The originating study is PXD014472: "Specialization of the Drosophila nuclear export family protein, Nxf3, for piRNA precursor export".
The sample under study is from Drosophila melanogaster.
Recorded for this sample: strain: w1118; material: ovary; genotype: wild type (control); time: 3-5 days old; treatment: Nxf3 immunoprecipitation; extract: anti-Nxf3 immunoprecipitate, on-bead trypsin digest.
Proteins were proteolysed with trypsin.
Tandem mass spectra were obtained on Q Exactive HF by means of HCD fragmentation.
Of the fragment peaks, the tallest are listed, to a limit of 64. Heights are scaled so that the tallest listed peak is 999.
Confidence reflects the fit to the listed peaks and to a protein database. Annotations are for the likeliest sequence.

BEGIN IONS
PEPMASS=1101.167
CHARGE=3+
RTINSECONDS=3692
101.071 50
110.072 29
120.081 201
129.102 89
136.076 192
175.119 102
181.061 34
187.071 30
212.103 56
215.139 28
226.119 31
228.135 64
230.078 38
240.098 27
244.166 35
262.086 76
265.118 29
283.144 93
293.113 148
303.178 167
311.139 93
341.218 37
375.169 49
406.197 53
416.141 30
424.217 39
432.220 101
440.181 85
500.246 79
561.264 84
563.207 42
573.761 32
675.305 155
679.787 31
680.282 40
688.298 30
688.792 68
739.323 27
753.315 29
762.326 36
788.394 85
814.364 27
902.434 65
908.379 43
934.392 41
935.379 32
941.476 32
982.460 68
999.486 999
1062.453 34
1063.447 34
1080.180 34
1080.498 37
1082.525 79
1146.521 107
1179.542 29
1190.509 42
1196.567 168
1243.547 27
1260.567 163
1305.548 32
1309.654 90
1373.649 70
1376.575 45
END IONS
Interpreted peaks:
175.119	y1+ +R
303.178	y2+ +Q
432.220	y3+ +E
561.264	y4+ +E
675.305	y5+ +N
788.394	y6+ +L
902.434	y7+ +N
999.486	y8+ +P
500.246	y8++
1146.521	y9+ +M[Oxidation]
573.761	y9++
1260.567	y10+ +N
1373.649	y11+ +L
187.071	b2+ +AD
416.141	b4+ +NN[Deamidated]
563.207	b5+ +F
934.392	b8+ +NKE
1062.453	b9+ +Q
1190.509	b10+ +Q
1376.575	b12+ +N[Deamidated]A
688.792	b12++
762.326	b13++ +F
908.379	b15++ +YE
982.460	y8-NH3+
1082.525	y9-CH4SO+
1196.567	y10-CH4SO+
1243.547	y10-NH3+
1309.654	y11-CH4SO+
679.787	b12-H2O++
680.282	b12-NH3++
753.315	b13-H2O++
212.103	int PN
228.135	int LN
230.078	int DN
262.086	int NM[Oxidation]
265.118	int YE-CO
283.144	int FY-CO
293.113	int YE
311.139	int FY
341.218	int ILN
375.169	int LNM[Oxidation]
406.197	int YEI
440.181	int FYE
101.071	imm. Q
120.081	imm. F
136.076	imm. Y
1063.447	b9+ isotope
Hits:
* ADNN[Deamidated]FNKEQQN[Deamidated]AFYEILNM[Oxidation]PNLNEEQR: 0.50
* ADN[Deamidated]NFNKEQQN[Deamidated]AFYEILNM[Oxidation]PNLNEEQR: 0.45
Protein match: Immunoglobulin G-binding protein A (spa, P38507) | Location: 154-180